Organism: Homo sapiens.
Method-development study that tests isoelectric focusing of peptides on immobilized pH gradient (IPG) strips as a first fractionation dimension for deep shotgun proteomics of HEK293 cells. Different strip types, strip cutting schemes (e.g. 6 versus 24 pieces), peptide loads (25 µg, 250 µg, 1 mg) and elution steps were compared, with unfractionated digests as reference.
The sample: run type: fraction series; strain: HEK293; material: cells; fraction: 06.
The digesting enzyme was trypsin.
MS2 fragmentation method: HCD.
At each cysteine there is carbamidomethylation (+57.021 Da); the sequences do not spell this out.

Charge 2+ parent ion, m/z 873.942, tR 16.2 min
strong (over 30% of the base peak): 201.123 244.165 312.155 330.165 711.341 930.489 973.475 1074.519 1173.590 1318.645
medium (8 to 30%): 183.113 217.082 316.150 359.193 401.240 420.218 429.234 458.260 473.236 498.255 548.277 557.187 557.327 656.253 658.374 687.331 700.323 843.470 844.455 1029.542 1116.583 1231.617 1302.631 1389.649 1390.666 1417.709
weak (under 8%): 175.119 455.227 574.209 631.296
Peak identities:
244.165 y(2)
930.489 y(9)
312.155 b(3)-H2O
1318.645 y(13)
330.165 b(3)
201.123 b(2)
1116.583 y(11)
1231.617 y(12)
1029.542 y(10)
183.113 b(2)-H2O
316.150 int SQ[Deamidated]V
458.260 y(4)
359.193 y(3)
429.234 b(4)
401.240 a(4)
1417.709 y(14)
217.082 int SQ[Deamidated]
557.327 y(5)
658.374 y(6)
498.255 b(5)-H2O
700.323 b(7)-H2O
631.296 b(6)
Interpretation: LSQ[Deamidated]VSDSVSGQTVVDPK
Conf.: 99%
Mods: deamidation on Q3
From protein: Pre-mRNA-processing factor 6 (PRPF6, O94906)